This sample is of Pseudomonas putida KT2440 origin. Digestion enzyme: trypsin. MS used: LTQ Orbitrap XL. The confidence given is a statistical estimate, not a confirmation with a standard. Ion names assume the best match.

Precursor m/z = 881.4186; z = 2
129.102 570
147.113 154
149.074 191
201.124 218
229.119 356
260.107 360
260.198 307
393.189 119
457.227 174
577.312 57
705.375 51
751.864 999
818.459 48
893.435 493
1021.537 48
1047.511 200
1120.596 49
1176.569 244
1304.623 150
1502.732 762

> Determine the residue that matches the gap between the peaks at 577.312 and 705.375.
The observed gap, 128.063, agrees with the residue mass of glutamine (Q), 128.059.

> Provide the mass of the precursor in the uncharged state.
1760.823 Da = 2 × (m/z − 1.00728).

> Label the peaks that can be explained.
393.189	y3 +MSR
577.312	y5 +AL
705.375	y6 +Q
818.459	y7 +L
1047.511	y9 +ND
1176.569	y10 +E
1304.623	y11 +Q
1502.732	y13 +PT
751.864	y13^2
260.107	b2 +MQ
201.124	int DL-CO
229.119	int DL

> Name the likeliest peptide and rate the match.
MQPTQENDLQALMSR (firm)

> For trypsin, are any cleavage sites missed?
No.

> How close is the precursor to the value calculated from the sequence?
Since the calculated m/z is 881.4166, the error works out to +2.3 ppm.

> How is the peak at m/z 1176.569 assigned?
Ion: y10. m/z: 1176.569. Corresponds to the last 10 residues (ENDLQALMSR), charge 1+.

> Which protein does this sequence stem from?
TIGR02449 family protein (PP_5721, A0A140FWS6), residues 1 to 15.